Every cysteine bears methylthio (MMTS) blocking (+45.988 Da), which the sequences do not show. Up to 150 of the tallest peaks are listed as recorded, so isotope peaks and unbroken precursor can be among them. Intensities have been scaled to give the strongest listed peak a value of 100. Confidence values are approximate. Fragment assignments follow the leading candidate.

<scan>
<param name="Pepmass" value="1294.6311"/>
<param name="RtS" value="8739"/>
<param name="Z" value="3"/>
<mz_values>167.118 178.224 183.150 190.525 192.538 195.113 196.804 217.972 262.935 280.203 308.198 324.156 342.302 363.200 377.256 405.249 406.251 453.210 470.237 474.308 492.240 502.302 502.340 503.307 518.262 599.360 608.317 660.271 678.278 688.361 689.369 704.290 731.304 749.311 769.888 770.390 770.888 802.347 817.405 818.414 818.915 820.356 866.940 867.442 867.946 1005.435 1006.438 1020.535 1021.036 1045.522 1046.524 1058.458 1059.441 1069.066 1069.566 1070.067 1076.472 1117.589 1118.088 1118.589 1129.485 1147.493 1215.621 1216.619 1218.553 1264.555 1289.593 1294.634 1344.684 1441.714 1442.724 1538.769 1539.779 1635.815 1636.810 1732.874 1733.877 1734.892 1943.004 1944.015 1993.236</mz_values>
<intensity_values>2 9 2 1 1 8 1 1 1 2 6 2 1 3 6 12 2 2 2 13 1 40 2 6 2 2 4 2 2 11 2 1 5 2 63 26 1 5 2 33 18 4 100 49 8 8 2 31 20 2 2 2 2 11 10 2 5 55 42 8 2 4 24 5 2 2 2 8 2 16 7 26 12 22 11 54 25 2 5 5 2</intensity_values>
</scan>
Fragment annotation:
mz,ion
363.200,y3
492.240,y4
688.361,y6
817.405,y7
1215.621,y11
608.317,y11++
1344.684,y12
1441.714,y13
1538.769,y14
769.888,y14++
1635.815,y15
818.414,y15++
1732.874,y16
866.940,y16++
1943.004,y18
1020.535,y19++
1069.066,y20++
1117.589,y21++
678.278,b7
749.311,b8
820.356,b9
1005.435,b11
1076.472,b12
1147.493,b13
1218.553,b14
1289.593,b15
660.271,b7-H2O
731.304,b8-H2O
802.347,b9-H2O
1058.458,b12-H2O
1059.441,b12-NH3
1129.485,b13-H2O
1294.634,p+++
167.118,PP-CO internal
195.113,PP internal
308.198,PPL internal
324.156,EPP internal
405.249,PPPL internal
502.302,PPPPL internal
518.262,PPPPE internal
406.251,PPPL internal M+1
503.307,PPPPL internal M+1
689.369,y6 M+1
770.390,y14++ M+1
770.888,y14++ M+2
818.915,y15++ M+1
867.442,y16++ M+1
867.946,y16++ M+2
1006.438,b11 M+1
1021.036,y19++ M+1
1069.566,y20++ M+1
1070.067,y20++ M+2
1118.088,y21++ M+1
1118.589,y21++ M+2
1216.619,y11 M+1
1442.724,y13 M+1
1539.779,y14 M+1
1636.810,y15 M+1
1733.877,y16 M+1
1734.892,y16 M+2
1944.015,y18 M+1
Rank 1: SMTSEAAAANAAAAATEEPPPPLPPPPEPISTEPVETSR (prob. 0.99)
Mods: none; Error: +1.0 ppm; Species: Mus musculus; Precursor neutral mass: 3880.871 Da; Stretches of unproven order: S1-A7, N10-A11, T16-E18, P22-L23, P29-T32, P34-V35, T37-R39

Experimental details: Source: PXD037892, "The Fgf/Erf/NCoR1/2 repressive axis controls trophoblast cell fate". This sample is of Mus musculus origin. Recorded for this sample: strain: TSGFP trophoblast stem cell line; material: trophoblast stem cells; genotype: Tbl1x-3xFlag overexpression; treatment: PD0325901; dose: 3 µM; extract: anti-FLAG co-immunoprecipitation of nuclear extract, on-bead digest; method: Orbitrap Fusion Lumos. The peptides result from digestion with trypsin. Ions fragmented via HCD.